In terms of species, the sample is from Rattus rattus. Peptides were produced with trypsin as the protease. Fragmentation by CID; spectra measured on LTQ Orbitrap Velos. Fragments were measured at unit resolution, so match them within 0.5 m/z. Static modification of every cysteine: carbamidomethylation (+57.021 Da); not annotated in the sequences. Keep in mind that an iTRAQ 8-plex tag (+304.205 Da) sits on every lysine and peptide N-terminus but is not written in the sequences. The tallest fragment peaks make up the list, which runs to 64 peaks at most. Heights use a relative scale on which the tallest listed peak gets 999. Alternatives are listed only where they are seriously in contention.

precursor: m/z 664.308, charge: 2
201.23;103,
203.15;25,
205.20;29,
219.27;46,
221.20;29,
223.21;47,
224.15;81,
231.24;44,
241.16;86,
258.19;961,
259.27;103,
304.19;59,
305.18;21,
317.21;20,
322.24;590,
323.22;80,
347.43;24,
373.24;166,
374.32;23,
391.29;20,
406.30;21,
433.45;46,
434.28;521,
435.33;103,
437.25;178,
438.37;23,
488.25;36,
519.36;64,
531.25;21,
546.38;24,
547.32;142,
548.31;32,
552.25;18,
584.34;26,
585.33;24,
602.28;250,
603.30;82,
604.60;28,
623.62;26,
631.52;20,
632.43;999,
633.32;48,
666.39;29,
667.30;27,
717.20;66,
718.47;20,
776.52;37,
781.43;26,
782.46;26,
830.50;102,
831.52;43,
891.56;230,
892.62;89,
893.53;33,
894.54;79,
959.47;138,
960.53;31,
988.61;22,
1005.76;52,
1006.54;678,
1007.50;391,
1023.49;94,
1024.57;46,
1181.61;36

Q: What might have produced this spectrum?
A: EIDNDDM(+15.99)R
Assignment confidence: secure
Other possibilities: none close

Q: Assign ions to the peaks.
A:
y2-18 304.19
y2 322.24
a1 406.30
b1 434.28
b1 isotope 435.33
y3 437.25
y3 isotope 438.37
a2 519.36
b2 547.32
b2 isotope 548.31
y4 552.25
y5 666.39
b4 776.52
y6 781.43
b5 891.56
b5 isotope 892.62
y7 894.54
b6-18 988.61
b6 1006.54
b6 isotope 1007.50

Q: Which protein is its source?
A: Protein diaphanous homolog 1 (Diaph1, F1M775, Rattus norvegicus), residues 352 to 359; number of other genes with the same peptide: 1.